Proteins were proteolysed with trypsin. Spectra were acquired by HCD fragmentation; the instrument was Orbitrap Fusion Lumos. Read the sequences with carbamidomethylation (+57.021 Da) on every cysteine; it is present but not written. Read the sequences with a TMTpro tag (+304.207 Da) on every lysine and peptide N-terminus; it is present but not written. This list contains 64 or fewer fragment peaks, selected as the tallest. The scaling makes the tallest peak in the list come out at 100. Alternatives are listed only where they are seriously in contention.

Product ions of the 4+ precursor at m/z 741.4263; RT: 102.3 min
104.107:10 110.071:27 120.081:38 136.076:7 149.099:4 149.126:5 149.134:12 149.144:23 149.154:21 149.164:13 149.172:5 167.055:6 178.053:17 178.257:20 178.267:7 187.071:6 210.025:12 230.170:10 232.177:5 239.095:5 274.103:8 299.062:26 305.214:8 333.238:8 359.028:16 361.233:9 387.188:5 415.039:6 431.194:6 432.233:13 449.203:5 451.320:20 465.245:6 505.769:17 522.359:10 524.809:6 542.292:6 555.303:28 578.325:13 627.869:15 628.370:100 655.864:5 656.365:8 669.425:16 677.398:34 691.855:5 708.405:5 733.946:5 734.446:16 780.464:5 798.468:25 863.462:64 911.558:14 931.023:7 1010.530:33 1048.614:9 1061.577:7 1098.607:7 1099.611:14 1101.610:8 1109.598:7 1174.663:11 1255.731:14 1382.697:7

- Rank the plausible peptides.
  CLVGEFVSDALLVPDKCK
Match probability: 0.90

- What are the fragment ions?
  120.081: imm F, 274.103: internal SDA, 305.214: whole tag, 387.188: internal SDAL, 449.203: internal FVSD, 451.320: y1, 465.245: b1, 578.325: b2, 628.370: y5^2+, 677.398: b3, 734.446: y7^2+, 863.462: b5, 1010.530: b6, 1109.598: b7, 1255.731: y5, 1382.697: b10

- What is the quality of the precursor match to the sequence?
  With a calculated m/z of 741.4195, the error comes to +9.2 ppm.

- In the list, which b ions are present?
  b1, b2, b3, b5, b6, b7 and b10.